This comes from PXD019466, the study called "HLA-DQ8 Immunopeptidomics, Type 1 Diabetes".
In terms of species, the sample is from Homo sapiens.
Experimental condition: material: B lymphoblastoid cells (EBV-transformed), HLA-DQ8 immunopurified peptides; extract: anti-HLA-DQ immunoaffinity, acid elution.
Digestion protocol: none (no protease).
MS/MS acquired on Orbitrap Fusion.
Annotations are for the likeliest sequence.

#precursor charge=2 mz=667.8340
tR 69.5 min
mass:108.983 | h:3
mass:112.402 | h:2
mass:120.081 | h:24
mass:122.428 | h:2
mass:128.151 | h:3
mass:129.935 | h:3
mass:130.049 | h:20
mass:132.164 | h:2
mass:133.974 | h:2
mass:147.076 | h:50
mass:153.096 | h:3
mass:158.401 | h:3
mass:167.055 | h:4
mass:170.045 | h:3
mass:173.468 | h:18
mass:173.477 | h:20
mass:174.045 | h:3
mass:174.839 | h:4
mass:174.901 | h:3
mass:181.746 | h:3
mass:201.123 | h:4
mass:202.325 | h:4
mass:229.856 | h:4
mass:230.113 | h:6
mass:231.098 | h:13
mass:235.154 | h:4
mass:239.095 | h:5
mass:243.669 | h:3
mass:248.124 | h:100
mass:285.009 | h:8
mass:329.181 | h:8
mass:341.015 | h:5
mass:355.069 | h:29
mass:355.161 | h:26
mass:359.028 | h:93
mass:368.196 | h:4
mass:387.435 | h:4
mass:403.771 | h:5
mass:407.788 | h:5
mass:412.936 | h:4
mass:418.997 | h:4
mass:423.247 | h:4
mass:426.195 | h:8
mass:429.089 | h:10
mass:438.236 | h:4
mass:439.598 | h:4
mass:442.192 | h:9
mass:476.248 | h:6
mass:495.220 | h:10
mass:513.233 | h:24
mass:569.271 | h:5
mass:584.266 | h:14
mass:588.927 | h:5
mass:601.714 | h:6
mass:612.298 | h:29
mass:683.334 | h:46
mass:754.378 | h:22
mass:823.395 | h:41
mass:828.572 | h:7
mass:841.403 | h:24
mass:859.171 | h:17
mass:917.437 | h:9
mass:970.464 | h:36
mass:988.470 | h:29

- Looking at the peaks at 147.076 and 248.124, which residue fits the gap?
  For a gap of 101.048, the match is threonine (T), with residue mass 101.048.

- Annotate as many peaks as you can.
  120.081 = imm. F, 130.049 = y1-NH3, 147.076 = y1, 201.123 = int VT, 230.113 = y2-H2O, 231.098 = y2-NH3, 248.124 = y2, 329.181 = y3-H2O, 355.161 = int PGAE, 426.195 = b5, 442.192 = int PGAES, 476.248 = y4-H2O, 495.220 = b6-H2O, 513.233 = b6, 584.266 = b7, 683.334 = b8, 754.378 = b9, 823.395 = b10-H2O, 841.403 = b10, 970.464 = b11-H2O, 988.470 = b11

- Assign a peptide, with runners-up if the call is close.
  1. APGAESAVASFVTQ: 98%

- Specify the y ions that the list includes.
  y1 and y2.

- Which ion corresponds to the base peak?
  The peak at m/z 248.124 is the ion y2, which here means the last 2 residues (TQ), charge 1+.

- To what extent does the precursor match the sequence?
  Expected m/z 667.8330; deviation +1.5 ppm.

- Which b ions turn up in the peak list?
  b5, b6, b7, b8, b9, b10 and b11.